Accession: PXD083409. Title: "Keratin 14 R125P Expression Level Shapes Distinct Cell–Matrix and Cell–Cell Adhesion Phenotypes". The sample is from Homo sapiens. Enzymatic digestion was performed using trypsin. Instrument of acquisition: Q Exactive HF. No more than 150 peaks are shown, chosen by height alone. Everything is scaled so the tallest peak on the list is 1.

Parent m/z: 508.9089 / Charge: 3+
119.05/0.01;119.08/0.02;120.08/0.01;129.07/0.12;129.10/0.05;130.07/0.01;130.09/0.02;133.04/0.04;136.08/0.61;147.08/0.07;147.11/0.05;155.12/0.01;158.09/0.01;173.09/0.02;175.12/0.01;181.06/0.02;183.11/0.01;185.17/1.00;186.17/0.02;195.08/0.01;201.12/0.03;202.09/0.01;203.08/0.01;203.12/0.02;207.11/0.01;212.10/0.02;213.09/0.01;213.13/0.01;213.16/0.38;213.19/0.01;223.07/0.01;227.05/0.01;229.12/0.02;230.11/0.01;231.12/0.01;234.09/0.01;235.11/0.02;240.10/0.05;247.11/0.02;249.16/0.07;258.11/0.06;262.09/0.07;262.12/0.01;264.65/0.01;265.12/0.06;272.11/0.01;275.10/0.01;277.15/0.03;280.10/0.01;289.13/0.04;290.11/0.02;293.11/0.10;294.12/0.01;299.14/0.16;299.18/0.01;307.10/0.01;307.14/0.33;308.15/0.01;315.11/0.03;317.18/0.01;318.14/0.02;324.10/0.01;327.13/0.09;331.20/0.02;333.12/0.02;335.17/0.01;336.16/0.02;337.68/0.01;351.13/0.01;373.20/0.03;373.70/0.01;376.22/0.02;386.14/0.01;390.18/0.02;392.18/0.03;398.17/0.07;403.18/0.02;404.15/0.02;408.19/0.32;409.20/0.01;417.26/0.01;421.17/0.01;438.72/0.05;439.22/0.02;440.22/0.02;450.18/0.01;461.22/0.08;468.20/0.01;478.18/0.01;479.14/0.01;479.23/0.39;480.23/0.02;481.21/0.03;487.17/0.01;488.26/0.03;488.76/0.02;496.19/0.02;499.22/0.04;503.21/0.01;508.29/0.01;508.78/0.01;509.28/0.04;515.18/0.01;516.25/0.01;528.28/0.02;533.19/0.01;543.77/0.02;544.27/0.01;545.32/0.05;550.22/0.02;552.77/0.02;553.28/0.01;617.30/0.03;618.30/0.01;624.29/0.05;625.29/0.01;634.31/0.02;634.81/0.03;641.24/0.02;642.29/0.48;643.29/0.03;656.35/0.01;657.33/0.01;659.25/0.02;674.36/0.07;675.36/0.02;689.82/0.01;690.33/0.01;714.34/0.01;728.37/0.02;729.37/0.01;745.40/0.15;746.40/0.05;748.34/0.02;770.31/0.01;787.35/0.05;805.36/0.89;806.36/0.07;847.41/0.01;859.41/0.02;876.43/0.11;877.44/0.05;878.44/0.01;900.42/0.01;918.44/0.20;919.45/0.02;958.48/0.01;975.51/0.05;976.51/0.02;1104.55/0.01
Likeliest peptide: [+42.0106]-SQYEVMAEQNRK
P(correct): 85%
Could also be: none in contention
Mods: acetylation on the N-terminus
Elemental formula: C63H101N19O23S
Monoisotopic mass: 1523.7038 Da
Precursor mass error: +0.7 ppm
Explained intensity: 23%
Organism: Homo sapiens
Precursor neutral mass: 1523.705 Da
Stretches of unproven order: S1-Q2, N10-R11
Ions assigned: 129.10: y1-H2O, 130.09: y1-NH3, 136.08: immonium Y, 147.11: y1, 230.11: a2, 240.10: b2-H2O, 258.11: b2, 264.65: y4-NH3++, 337.68: y5++, 373.20: y6++, 373.70: y6++ M+1, 392.18: internal YEV, 404.15: b3-NH3, 417.26: y3, 421.17: b3, 438.72: y7++, 439.22: y7++ M+1, 488.26: y8++, 528.28: y4-NH3, 533.19: b4-NH3, 543.77: y9-H2O++, 544.27: y9-H2O++ M+1, 545.32: y4, 550.22: b4, 552.77: y9++, 553.28: y9++ M+1, 634.31: y10++, 634.81: y10++ M+1, 656.35: y5-H2O, 657.33: y5-NH3, 674.36: y5, 675.36: y5 M+1, 689.82: y11-NH3++, 690.33: y11-NH3++ M+1, 728.37: y6-NH3, 729.37: y6-NH3 M+1, 745.40: y6, 746.40: y6 M+1, 859.41: y7-NH3, 876.43: y7, 877.44: y7 M+1, 878.44: y7 M+2, 958.48: y8-NH3, 975.51: y8, 976.51: y8 M+1, 1104.55: y9